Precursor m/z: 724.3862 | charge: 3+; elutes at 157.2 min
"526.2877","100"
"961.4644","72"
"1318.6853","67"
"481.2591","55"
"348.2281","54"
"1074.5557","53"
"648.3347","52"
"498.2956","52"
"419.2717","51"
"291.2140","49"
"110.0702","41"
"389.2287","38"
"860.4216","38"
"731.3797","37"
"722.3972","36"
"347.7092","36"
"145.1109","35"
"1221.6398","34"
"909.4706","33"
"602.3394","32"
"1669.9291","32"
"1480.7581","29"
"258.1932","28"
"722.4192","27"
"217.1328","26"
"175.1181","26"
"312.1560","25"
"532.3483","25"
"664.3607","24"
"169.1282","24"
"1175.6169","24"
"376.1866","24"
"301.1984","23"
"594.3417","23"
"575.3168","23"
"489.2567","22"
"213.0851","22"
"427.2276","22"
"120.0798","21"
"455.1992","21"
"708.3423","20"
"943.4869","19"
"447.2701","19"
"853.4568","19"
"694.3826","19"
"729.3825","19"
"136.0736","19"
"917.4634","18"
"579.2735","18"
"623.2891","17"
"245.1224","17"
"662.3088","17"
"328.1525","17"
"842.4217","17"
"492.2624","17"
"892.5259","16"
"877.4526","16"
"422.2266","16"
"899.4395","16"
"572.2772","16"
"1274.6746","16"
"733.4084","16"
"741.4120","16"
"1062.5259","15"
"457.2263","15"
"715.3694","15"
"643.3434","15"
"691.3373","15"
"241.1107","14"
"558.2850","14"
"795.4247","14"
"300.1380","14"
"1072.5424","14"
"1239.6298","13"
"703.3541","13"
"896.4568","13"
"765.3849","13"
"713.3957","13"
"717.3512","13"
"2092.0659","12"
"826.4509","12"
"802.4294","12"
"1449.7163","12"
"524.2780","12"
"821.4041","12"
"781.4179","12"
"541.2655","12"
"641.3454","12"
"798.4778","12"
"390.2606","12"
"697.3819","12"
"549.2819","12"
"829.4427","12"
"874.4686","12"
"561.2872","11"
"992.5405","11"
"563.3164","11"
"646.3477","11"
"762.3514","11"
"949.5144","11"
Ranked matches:
1. (+144.10)-LMHPVMPFLTEELWQR - 0.90
Mods: an iTRAQ 4-plex tag on the N-terminus
Chemical formula: C98[13C]3H155N24[15N]O24S2
Calculated monoisotopic mass: 2170.1189 Da
Precursor mass error: +8.2 ppm
Share of listed intensity explained: 33%
Backbone bonds with an ion: 13 of 15
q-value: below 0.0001
Protein match: Valine--tRNA ligase (valS, A0A2W1KKC5)
Location: 736-751
Measured neutral mass: 2170.137 Da
Residues the ladder does not order: P4-V5, W14-Q15
Peaks accounted for: 110.0702 = imm H, 120.0798 = imm F, 175.1181 = y1, 258.1932 = b1, 389.2287 = b2, 427.2276 = b6^2, 489.2567 = y3, 498.2956 = a3, 526.2877 = b3, 549.2819 = b8^2, 602.3394 = y4, 722.4192 = b5, 731.3797 = y5, 842.4217 = y6-H2O, 853.4568 = b6, 860.4216 = y6, 961.4644 = y7, 1074.5557 = y8, 1221.6398 = y9, 1318.6853 = y10, 1449.7163 = y11

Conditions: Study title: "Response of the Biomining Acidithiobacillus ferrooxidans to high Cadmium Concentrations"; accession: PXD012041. The sample derives from Acidithiobacillus ferrooxidans ATCC 53993. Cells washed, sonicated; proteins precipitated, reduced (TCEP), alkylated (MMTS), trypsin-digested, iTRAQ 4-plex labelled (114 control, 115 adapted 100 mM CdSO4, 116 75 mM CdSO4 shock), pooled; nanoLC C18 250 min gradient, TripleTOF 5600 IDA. Enzymatic digestion was performed using trypsin. Instrument: TripleTOF 5600.